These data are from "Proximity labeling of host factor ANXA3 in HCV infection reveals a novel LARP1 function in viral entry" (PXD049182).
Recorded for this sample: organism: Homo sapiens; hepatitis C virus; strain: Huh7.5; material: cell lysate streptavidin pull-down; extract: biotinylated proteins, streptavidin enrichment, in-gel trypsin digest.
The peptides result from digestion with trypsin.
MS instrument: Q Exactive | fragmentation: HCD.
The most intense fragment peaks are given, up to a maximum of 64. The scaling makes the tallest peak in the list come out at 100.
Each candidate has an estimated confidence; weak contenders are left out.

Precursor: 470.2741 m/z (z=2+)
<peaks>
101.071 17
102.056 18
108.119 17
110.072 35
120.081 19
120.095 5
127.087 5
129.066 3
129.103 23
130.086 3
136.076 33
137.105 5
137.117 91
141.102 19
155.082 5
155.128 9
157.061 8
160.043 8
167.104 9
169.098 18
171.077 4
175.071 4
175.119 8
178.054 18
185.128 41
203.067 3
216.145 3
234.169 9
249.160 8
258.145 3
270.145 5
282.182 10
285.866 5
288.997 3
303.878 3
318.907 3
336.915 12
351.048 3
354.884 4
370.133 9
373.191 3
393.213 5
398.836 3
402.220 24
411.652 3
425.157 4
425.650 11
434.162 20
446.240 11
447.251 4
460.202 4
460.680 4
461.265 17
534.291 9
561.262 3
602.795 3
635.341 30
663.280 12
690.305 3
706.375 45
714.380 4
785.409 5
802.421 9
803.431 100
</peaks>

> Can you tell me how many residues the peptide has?
Length: 8 residues.

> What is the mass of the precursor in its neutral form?
It comes to 938.534 Da, via (m/z − 1.00728) × 2.

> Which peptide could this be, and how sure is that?
K(+8)PATSYVR(+10), almost certain, 99%

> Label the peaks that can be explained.
imm Y = 136.076, y1 = 185.128, b2 = 234.169, internal-PAT = 270.145, y7-H2O^2 = 393.213, y7^2 = 402.220, precursor-H2O^2 = 461.265, y4 = 534.291, y5 = 635.341, y6 = 706.375, y7-H2O = 785.409, y7 = 803.431

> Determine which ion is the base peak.
m/z 803.431 is assigned as y7, that is, the last 7 residues (PATSYVR), charge 1+.

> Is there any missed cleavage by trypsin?
No.

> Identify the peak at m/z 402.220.
m/z: 402.220 | Ion: y7^2 | Description: the last 7 residues (PATSYVR), charge 2+

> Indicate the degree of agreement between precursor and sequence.
Calculation gives m/z 470.2725, hence an error of +3.4 ppm.